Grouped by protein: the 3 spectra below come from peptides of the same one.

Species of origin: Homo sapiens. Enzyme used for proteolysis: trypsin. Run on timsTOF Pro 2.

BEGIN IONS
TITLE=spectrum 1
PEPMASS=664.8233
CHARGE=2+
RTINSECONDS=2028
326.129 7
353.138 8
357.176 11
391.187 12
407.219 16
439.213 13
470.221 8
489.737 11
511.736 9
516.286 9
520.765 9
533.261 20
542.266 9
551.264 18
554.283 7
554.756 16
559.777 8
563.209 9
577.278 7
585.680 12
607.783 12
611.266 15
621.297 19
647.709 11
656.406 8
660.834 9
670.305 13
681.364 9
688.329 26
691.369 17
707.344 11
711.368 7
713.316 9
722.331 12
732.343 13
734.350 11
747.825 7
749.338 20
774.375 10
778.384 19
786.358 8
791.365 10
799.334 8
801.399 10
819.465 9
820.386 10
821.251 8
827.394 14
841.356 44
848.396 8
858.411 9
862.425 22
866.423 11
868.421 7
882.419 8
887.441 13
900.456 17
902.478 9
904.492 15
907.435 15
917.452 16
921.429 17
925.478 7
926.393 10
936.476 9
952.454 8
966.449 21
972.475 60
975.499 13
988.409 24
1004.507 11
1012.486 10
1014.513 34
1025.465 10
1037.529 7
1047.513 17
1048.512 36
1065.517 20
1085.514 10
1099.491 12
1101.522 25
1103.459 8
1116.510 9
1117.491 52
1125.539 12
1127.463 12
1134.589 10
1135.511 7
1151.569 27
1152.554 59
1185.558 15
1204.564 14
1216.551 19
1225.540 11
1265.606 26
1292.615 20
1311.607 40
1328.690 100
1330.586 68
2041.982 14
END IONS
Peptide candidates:
* LDQGNLHTSVSSA (confidence 99%)
Interpreted peaks: 551.26: y6+, 688.33: y7+, 801.40: y8+, 972.48: y10+, 357.18: b3+, 778.38: b7+, 966.45: b9+, 1065.52: b10+, 533.26: b10++, 1152.55: b11+, 670.31: y7-H2O+, 542.27: y11-NH3++, 1047.51: b10-H2O+, 1048.51: b10-NH3+, 1135.51: b11-NH3+, 1037.53: a10+

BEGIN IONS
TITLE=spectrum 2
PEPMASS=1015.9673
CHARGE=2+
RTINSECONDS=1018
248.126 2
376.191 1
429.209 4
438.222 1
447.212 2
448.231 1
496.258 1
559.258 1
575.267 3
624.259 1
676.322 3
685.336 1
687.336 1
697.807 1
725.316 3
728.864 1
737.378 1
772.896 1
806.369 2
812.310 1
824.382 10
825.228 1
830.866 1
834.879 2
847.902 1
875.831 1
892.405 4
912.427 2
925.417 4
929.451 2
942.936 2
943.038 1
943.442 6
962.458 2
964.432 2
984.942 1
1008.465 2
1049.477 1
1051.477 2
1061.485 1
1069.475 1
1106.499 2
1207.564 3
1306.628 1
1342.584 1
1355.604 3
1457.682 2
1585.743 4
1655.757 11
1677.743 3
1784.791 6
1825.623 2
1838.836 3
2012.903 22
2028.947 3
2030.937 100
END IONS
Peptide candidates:
* AHQTGETVTGSGTQTQAGATQ (confidence 99%)
Interpreted peaks: 248.13: y2+, 447.21: y5+, 575.27: y6+, 676.32: y7+, 962.46: y10+, 1049.48: y11+, 1106.50: y12+, 1207.56: y13+, 1306.63: y14+, 624.26: b6+, 725.32: b7+, 824.38: b8+, 925.42: b9+, 1069.48: b11+, 1355.60: b14+, 1655.76: b17+, 892.41: b19++, 942.94: b20++, 429.21: y5-H2O+, 1677.74: y18-NH3+, 806.37: b8-H2O+, 964.43: b10-H2O+, 1051.48: b11-H2O+, 847.90: b18-H2O++

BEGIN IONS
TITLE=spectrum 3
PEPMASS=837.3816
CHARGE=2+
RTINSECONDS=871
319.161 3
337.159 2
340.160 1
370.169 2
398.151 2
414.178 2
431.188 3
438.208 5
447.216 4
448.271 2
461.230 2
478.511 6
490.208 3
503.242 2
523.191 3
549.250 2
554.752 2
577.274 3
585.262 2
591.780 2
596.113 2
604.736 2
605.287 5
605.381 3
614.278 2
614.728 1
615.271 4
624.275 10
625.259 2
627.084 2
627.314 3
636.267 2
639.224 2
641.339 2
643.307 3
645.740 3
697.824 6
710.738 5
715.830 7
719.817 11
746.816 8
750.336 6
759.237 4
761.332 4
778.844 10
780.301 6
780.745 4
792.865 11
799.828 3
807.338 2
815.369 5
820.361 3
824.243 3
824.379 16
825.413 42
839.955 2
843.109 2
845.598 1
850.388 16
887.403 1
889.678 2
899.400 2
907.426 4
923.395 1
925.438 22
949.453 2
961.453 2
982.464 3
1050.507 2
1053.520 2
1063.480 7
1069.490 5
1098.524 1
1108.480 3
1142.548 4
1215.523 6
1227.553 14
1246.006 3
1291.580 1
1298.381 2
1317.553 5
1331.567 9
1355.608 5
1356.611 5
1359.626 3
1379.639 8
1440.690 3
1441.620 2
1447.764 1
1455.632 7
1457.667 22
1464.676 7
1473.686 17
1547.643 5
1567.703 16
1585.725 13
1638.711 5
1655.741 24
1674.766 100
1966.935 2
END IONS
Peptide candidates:
* AHQTGETVTGSGTQTQA (confidence 99%)
Interpreted peaks: 319.16: y3+, 447.22: y4+, 605.29: y6+, 850.39: y9+, 949.45: y10+, 1050.51: y11+, 337.16: b3+, 438.21: b4+, 624.28: b6+, 824.38: b8+, 925.44: b9+, 982.46: b10+, 1069.49: b11+, 1227.55: b13+, 614.28: b13++, 1355.61: b14+, 792.87: b16++, 1585.73: y16-NH3+, 907.43: b9-H2O+, 1108.48: b12-H2O+, 554.75: b12-H2O++, 1567.70: b16-NH3+, 1356.61: b14+ isotope

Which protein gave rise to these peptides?
Cornulin (CRNN, Q9UBG3).

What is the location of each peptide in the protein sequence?
AHQTGETVTGSGTQTQA (220-236), AHQTGETVTGSGTQTQAGATQ (220-240), LDQGNLHTSVSSA (455-467).

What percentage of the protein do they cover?
The peptides cover 34 of the 495 residues, i.e. 7%.